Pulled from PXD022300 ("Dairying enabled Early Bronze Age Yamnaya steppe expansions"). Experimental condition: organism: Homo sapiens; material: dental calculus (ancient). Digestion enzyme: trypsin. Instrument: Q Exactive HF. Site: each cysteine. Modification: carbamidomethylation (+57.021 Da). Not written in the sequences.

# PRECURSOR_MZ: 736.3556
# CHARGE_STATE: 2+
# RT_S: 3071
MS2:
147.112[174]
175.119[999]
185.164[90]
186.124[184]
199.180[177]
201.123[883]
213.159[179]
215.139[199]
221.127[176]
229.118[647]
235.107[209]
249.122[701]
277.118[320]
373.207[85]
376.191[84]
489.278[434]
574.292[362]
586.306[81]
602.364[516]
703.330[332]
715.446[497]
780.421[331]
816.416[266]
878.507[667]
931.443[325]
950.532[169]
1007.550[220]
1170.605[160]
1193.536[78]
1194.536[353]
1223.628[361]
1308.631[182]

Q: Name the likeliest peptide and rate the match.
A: YDGEEYLLLNSR
Match probability: 0.99

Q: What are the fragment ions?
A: 175.12 = y1 | 376.19 = y3 | 489.28 = y4 | 602.36 = y5 | 715.45 = y6 | 878.51 = y7 | 1007.55 = y8 | 1308.63 = y11 | 1193.54 = b10-NH3

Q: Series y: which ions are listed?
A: y1, y3, y4, y5, y6, y7, y8 and y11.

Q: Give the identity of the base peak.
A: m/z 175.119 is labelled y1, which refers to the last residue (R), charge 1+.